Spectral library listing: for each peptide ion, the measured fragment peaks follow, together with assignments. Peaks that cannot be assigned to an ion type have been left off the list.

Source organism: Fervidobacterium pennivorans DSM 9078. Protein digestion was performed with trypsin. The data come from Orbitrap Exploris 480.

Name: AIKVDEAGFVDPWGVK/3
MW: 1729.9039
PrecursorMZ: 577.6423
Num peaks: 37
120.081 100 imm(F)
129.102 19 y1-H2O
130.086 4 y1-NH3
147.113 8 y1
157.134 15 a2
159.092 4 imm(W)
177.102 12 GF-CO internal
185.128 5 b2
187.107 4 VD-CO internal
205.098 5 GF internal
215.102 6 VD internal
219.149 7 FV-CO internal
229.153 4 y2-NH3
246.181 2 y2
247.143 2 FV internal
256.145 4 PW-CO internal
284.140 6 PW internal
293.670 7 y5++
303.203 14 y3
341.160 7 PWG internal
343.199 2 KVD internal
373.133 2 DEAG internal
412.292 2 b4
440.227 6 PWGV internal
456.188 5 DPWG internal
489.281 8 y4
586.334 61 y5
656.358 8 b6
683.349 3 y6-H2O
701.361 27 y6
766.407 2 b8-H2O
784.419 16 b8
800.429 24 y7
903.494 3 a9
931.482 7 b9
947.499 3 y8
1004.521 6 y9
Match probability: 99%